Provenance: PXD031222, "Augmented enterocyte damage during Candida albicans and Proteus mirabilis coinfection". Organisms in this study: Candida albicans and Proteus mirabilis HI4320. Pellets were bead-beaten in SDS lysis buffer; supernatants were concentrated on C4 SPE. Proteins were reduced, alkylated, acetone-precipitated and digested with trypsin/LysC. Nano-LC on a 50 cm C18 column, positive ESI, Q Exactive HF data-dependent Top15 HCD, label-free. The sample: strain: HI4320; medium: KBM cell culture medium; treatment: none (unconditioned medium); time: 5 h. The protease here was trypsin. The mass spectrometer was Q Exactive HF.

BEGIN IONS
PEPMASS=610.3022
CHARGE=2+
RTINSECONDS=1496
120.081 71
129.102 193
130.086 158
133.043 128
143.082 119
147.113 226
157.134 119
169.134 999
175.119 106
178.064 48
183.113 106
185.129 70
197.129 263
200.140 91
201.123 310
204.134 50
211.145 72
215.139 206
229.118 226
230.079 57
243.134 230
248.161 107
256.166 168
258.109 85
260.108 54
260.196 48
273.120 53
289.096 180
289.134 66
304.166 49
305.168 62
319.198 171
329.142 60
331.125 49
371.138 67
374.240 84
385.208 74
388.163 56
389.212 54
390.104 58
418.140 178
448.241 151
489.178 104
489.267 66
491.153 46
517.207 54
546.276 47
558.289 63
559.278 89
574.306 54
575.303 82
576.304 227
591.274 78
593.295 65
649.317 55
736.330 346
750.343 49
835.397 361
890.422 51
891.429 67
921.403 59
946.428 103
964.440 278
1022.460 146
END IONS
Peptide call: AAIEVC(+57.02)QEATK
Reliability: near certain
Modifications: carbamidomethylation on C6; Molecular formula: C50H86N14O19S; Calculated monoisotopic mass: 1218.5914 Da; Bond coverage: 9 of 10; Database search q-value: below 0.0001; Source protein: Colicin immunity protein (imm, B4F069); Residues: 34-44; Taxon: Proteus mirabilis; Precursor neutral mass: 1218.590 Da; Residues whose order the peaks leave open: none
Peaks accounted for: 129.102 = y1-H2O | 130.086 = y1-NH3 | 133.043 = Imm-C(cam) | 143.082 = b2 | 147.113 = y1 | 248.161 = y2 | 256.166 = b3 | 319.198 = y3 | 385.208 = b4 | 388.163 = internal VC(+57.02)Q | 418.140 = internal C(+57.02)QE | 448.241 = y4 | 489.178 = internal C(+57.02)QEA | 517.207 = internal EVC(+57.02)Q | 558.289 = y5-H2O | 559.278 = y5-NH3 | 576.304 = y5 | 736.330 = y6 | 835.397 = y7 | 946.428 = y8-H2O | 964.440 = y8